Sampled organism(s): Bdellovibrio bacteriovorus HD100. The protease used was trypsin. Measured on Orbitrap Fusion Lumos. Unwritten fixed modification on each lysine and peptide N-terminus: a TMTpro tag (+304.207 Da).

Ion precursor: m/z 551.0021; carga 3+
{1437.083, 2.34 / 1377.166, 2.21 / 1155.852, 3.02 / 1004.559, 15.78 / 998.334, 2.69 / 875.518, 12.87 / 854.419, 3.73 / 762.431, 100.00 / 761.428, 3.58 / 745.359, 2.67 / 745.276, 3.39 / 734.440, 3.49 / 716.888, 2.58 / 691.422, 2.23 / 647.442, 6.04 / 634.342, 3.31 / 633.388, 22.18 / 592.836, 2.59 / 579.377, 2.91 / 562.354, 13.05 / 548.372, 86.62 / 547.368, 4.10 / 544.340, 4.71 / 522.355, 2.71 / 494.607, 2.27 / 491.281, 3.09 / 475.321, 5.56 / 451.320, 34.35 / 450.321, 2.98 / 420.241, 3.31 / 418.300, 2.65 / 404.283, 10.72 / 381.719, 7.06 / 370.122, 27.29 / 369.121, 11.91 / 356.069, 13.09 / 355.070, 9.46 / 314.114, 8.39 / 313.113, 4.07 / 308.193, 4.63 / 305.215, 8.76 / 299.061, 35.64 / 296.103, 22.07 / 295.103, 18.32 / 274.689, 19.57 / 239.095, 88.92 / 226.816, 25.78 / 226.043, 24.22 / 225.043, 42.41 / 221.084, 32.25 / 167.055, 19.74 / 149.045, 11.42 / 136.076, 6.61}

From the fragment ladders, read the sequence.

Charge 3+ and m/z 551.0021 put the neutral mass of the precursor at 1649.984 Da.

For the y series, read from the C-terminus and start from water plus a proton (19.018):
y1 451.320: +432.302 = K(+304.21)
y2 548.372: +97.052 = P
y3 647.442: +99.070 = V
Remaining mass between the last y ion and MH+: 1003.55 = a gap, not read here

b series | from N-terminus | start H+ (1.007):
b1 404.283: +403.276 = V with the terminal +304.21
b2 475.321: +71.038 = A
b3 562.354: +87.033 = S
b4 633.388: +71.034 = A
b5 762.431: +129.043 = E
b6 875.518: +113.087 = L/I
b7 1004.559: +129.041 = E
From the end of the b ladder to the whole peptide (MH+, less water): 628.42 = a gap, not read here

The spectrum is assigned to VASAEIEVPK, calculated mass 1649.985 Da. Telling L from I takes more than these masses.

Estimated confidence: secure, 99%
What each peak is: {"762.43": "b5+", "548.37": "y2+", "451.32": "y1+", "633.39": "b4+", "274.69": "y2++", "1004.56": "b7+", "562.35": "b3+", "875.52": "b6+", "404.28": "b1+", "305.22": "cleaved tag", "647.44": "y3+", "475.32": "b2+", "544.34": "b3-H2O+", "734.44": "a5+"}